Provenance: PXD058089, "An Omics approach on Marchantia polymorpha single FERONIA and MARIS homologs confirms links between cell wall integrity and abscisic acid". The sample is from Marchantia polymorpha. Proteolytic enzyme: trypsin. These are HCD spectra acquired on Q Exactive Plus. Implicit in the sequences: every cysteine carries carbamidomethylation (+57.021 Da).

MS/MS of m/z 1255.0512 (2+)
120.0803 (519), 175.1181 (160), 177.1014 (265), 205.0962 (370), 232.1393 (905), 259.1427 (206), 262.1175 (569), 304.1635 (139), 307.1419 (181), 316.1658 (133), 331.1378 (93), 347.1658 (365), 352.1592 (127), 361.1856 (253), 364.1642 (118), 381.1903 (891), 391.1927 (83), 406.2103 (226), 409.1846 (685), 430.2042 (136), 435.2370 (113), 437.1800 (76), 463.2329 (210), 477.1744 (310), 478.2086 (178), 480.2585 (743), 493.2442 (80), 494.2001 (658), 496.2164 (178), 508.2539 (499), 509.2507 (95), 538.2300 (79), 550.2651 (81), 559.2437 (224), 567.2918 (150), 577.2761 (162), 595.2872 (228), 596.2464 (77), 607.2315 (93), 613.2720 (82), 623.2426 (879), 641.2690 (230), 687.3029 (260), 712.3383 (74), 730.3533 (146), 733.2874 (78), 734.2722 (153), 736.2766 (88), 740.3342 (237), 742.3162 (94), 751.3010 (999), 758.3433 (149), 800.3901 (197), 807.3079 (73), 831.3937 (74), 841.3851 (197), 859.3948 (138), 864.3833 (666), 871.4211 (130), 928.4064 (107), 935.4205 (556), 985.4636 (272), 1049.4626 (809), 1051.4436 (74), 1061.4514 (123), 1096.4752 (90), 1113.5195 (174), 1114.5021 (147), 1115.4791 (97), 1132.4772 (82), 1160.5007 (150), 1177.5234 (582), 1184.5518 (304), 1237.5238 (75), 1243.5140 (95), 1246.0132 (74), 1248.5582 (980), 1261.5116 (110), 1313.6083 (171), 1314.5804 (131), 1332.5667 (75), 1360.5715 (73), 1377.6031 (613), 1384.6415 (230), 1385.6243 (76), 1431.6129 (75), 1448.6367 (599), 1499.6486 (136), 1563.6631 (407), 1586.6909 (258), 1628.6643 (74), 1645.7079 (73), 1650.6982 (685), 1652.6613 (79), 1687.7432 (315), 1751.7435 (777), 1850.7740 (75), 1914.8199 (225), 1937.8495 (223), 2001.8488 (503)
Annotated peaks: 120.0803 (immonium F) | 175.1181 (y1) | 177.1014 (a2) | 205.0962 (b2) | 232.1393 (y2) | 262.1175 (b3) | 304.1635 (GFV internal) | 347.1658 (y3) | 381.1903 (a4) | 391.1927 (GFVS internal) | 409.1846 (b4) | 430.2042 (y4-CH4SO) | 477.1744 (y4-NH3) | 480.2585 (a5) | 494.2001 (y4) | 508.2539 (b5) | 559.2437 (y5-CH4SO) | 567.2918 (a6) | 577.2761 (b6-H2O) | 595.2872 (b6) | 623.2426 (y5) | 687.3029 (y6-CH4SO) | 730.3533 (a7) | 733.2874 (y6-H2O) | 734.2722 (y6-NH3) | 740.3342 (b7-H2O) | 751.3010 (y6) | 758.3433 (b7) | 800.3901 (y7-CH4SO) | 841.3851 (b8-H2O) | 859.3948 (b8) | 864.3833 (y7) | 871.4211 (y8-CH4SO) | 935.4205 (y8) | 985.4636 (y9-CH4SO) | 1049.4626 (y9) | 1061.4514 (b10) | 1113.5195 (y10-CH4SO) | 1115.4791 (y20-H2O++) | 1160.5007 (y10-NH3) | 1177.5234 (y10) | 1243.5140 (b12-H2O) | 1248.5582 (y11) | 1313.6083 (y12-CH4SO) | 1332.5667 (b13) | 1360.5715 (y12-NH3) | 1377.6031 (y12) | 1384.6415 (y13-CH4SO) | 1431.6129 (y13-NH3) | 1448.6367 (y13) | 1563.6631 (y14) | 1586.6909 (y15-CH4SO) | 1645.7079 (b16) | 1650.6982 (y15) | 1687.7432 (y16-CH4SO) | 1751.7435 (y16) | 1914.8199 (y17) | 1937.8495 (y18-CH4SO) | 2001.8488 (y18)
Possible peptides:
1. GFGFVSYTSDAEAQNALQEM(ox)DGR, high, 99%
Modified residues: oxidation on M20 | Theoretical neutral mass: 2508.0863 Da | Bonds covered: 21 of 22 | Measured neutral mass: 2508.088 Da | Residues the ladder does not order: G1-F2